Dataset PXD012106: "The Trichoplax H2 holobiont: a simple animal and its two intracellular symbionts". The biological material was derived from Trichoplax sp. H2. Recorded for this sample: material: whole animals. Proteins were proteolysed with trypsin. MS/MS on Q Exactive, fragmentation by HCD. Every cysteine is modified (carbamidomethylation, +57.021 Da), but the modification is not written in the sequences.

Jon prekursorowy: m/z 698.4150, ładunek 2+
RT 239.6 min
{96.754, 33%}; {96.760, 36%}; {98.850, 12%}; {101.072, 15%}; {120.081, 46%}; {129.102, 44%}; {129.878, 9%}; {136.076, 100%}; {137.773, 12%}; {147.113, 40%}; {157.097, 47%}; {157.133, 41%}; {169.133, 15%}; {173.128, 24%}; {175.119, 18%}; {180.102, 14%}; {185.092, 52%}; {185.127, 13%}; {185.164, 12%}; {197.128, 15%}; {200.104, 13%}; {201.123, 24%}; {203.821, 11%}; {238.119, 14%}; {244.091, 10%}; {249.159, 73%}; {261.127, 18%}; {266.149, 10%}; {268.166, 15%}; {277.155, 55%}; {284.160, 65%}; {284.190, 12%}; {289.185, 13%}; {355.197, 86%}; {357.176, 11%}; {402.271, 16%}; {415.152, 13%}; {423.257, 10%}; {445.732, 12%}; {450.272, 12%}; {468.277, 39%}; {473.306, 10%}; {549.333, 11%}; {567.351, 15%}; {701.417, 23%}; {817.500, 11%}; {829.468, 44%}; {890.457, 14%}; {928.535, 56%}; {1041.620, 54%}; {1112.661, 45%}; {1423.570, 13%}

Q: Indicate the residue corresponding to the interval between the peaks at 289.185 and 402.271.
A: gap=113.086; residue=leucine or isoleucine (L/I); residue mass=113.084

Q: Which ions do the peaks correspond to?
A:
mz,ion
147.11,y1+ +K
289.19,y3+ +AA
402.27,y4+ +I
473.31,y5+ +A
701.42,y7+ +ID
829.47,y8+ +Q
928.54,y9+ +V
1041.62,y10+ +I
1112.66,y11+ +A
185.09,b2+ +SP
284.16,b3+ +V
355.20,b4+ +A
468.28,b5+ +I
567.35,b6+ +V
129.10,y1-H2O+
201.12,y2-NH3+
266.15,b3-H2O+
450.27,b5-H2O+
549.33,b6-H2O+
157.10,a2+
157.13,int. AI-CO
169.13,int. PV-CO
185.13,int. AI
197.13,int. PV
268.17,int. PVA
357.18,int. QID
101.07,Q immonium

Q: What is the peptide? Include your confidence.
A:
1) SPVAIVQIDAIAAK (very high)

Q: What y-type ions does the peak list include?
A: y1, y3, y4, y5, y7, y8, y9, y10 and y11.

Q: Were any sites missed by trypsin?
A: None were missed.

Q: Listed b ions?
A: b2, b3, b4, b5 and b6.